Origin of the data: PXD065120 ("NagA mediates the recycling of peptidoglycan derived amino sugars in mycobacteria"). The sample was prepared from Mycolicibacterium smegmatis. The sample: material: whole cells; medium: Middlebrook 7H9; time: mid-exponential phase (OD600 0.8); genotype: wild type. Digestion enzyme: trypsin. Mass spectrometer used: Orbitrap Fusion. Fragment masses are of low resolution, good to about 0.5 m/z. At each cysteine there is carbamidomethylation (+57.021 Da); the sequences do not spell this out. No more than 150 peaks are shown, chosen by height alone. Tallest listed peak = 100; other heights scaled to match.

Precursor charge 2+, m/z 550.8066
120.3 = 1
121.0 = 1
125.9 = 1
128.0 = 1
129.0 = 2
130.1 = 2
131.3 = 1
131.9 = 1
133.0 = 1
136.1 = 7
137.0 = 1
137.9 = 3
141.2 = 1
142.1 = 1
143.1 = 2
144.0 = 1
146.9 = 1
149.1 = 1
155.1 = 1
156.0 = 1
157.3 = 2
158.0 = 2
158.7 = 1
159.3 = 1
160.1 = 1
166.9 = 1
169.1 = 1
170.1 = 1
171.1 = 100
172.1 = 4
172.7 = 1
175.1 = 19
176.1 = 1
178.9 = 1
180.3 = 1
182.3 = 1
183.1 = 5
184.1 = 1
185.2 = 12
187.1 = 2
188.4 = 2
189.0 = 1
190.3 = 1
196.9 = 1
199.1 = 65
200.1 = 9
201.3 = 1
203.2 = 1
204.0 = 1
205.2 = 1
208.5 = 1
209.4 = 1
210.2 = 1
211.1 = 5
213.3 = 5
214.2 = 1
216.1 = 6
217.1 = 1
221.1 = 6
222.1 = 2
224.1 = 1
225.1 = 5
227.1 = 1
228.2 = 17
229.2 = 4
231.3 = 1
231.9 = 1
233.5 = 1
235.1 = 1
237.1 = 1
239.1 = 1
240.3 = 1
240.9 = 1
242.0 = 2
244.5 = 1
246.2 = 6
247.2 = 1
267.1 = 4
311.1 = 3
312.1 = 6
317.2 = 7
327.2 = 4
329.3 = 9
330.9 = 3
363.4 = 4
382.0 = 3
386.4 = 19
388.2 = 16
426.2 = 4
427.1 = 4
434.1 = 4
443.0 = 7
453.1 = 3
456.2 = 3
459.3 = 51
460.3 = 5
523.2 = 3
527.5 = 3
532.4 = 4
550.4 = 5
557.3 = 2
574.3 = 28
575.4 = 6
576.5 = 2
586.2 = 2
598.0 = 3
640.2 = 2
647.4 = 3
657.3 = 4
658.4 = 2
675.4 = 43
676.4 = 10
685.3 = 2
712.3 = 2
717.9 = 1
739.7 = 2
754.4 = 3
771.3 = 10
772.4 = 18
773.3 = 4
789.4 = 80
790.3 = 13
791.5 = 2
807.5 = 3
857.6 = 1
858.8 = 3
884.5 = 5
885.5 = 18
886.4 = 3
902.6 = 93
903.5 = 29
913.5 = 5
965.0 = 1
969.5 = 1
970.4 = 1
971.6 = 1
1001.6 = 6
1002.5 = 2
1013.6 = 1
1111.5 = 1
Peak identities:
- a2, 171.1
- y9, 902.6
- y8, 789.4
- b2, 199.1
- y5, 459.3
- y7, 675.4
- y9 isotope, 903.5
- y6, 574.3
- y8-H2O^2+, 386.4
- y1, 175.1
- y8-NH3, 772.4
- y9-NH3, 885.5
- y2-H2O, 228.2
- y4, 388.2
- y8 isotope, 790.3
- y7 isotope, 676.4
- y8-H2O, 771.3
- y7-H2O^2+, 329.3
- y3, 317.2
- y2, 246.2
- y10, 1001.6
- y6 isotope, 575.4
- b3, 312.1
- y5 isotope, 460.3
- y9-H2O, 884.5
- b4, 426.2
- y7-H2O, 657.3
- y8-NH3 isotope, 773.3
- y9-NH3 isotope, 886.4
- y6-NH3, 557.3
- y10 isotope, 1002.5
- y7-H2O isotope, 658.4
Shortlist:
1) VVLNTDAAAAR - 99%
Modifications: none | Error: +0.1 ppm | Intensity explained: 76% | Organism: Mycolicibacterium smegmatis | Neutral mass: 1099.599 Da | Order taken from the database: none